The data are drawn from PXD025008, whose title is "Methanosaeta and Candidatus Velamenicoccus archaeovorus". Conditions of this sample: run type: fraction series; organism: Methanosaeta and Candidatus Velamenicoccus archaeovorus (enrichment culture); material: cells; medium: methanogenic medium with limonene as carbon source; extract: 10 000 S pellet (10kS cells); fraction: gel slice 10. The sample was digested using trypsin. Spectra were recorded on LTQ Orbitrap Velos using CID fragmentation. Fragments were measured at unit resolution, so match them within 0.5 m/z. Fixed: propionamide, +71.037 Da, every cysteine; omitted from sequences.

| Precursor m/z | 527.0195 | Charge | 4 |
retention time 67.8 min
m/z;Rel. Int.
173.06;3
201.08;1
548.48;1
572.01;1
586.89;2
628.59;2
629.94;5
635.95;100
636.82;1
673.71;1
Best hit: SIFDHSYLVYDYVDKIK (90%)
Mods: none; Formula: C100H145N21O29; Calculated monoisotopic mass: 2104.0517 Da; Share of listed intensity explained: 90%; Residues whose order the peaks leave open: S1-I2, D4-K17
Interpreted peaks: y15 3+ (635.95); a2 (173.06); y14 3+ (586.89); b2 (201.08)